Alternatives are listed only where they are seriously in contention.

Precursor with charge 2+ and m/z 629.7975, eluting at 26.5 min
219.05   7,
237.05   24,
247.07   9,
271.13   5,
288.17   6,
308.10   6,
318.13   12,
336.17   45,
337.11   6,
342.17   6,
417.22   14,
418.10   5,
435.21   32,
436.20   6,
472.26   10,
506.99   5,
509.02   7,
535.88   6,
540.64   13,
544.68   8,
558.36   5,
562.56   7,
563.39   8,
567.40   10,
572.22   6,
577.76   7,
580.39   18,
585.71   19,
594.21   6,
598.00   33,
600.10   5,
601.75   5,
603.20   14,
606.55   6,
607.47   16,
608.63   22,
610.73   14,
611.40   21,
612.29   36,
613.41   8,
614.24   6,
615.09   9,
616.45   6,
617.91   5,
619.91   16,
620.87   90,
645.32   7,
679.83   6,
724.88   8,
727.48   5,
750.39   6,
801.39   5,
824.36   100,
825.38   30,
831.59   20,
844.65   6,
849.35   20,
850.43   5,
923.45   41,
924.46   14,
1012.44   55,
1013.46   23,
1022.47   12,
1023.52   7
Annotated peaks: 219.05 [b2-H2O], 237.05 [b2], 288.17 [y3-NH3], 308.10 [a3], 318.13 [b3-H2O], 336.17 [b3], 417.22 [b4-H2O], 418.10 [b4-H2O isotope], 435.21 [b4], 436.20 [b4 isotope], 567.40 [y5], 580.39 [y10^2], 620.87 [precursor-H2O^2], 824.36 [y7], 825.38 [y7 isotope], 923.45 [y8], 924.46 [y8 isotope], 1022.47 [y9], 1023.52 [y9 isotope]
Assignment: [+27.9949]-AHVVPC[+57.0215]FDASK - 0.65
Observed mass: 1257.580 Da

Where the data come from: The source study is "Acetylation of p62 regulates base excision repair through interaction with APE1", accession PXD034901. Biological source: Homo sapiens. Experimental condition: material: cells; genotype: Flag-p62 K264Q (acetylation-mimic) expression; treatment: pull-down bait Flag-p62-K264Q; extract: Flag-M2 affinity purification. For digestion, trypsin was used. Peptides were fragmented with CID and the spectra were recorded on LTQ Orbitrap Elite. Expect fragment mass errors of up to 0.5 m/z.